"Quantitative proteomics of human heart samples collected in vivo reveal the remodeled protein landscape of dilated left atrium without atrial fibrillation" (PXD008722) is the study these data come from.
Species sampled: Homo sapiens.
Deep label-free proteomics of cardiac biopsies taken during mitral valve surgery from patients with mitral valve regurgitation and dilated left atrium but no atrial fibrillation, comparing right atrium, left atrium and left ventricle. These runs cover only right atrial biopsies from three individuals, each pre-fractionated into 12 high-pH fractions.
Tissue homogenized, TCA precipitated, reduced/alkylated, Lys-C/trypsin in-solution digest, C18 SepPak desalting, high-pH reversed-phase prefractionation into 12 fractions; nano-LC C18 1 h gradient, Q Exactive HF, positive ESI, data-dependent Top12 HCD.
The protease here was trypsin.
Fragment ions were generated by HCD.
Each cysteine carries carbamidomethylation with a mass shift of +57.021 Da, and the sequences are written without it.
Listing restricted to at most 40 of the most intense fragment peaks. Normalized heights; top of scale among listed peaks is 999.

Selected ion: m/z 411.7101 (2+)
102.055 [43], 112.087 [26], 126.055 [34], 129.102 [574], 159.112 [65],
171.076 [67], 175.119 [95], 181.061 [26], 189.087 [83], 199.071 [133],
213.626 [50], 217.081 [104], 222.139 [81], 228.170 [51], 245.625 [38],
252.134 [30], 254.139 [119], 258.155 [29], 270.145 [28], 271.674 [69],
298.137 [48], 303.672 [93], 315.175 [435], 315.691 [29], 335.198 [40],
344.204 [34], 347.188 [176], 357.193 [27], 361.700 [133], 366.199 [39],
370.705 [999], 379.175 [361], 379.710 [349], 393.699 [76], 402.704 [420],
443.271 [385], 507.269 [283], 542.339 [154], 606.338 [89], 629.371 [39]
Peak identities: a(1) at 102.06; R-NH3 immonium at 112.09; y(1) at 175.12; a(2) at 189.09; b(2)-H2O at 199.07; b(2) at 217.08; y(4)-CH4SO²⁺ at 222.14; y(4)-NH3²⁺ at 245.63; y(4)²⁺ at 254.14; y(2)-CH4SO at 258.16; y(5)-CH4SO²⁺ at 271.67; b(3)-H2O at 298.14; y(5)²⁺ at 303.67; y(3)-CH4SO at 315.18; y(6)²⁺ at 347.19; y(3) at 379.18; precursor-CH4SO²⁺ at 379.71; precursor-H2O²⁺ at 402.70; y(4)-CH4SO at 443.27; y(4) at 507.27; y(5)-CH4SO at 542.34; y(5) at 606.34; y(6)-CH4SO at 629.37
ID: ESVKGM[+15.9949]R
Probability: 0.99
PTMs: oxidation on M6
Calculated mass: 821.4065 Da
Precursor mass error: -1.1 ppm
Explained intensity: 61%
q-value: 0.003
Measured neutral mass: 821.406 Da
Termini: one end was not made by the enzyme
Order not fixed by the main ion series: G5-M6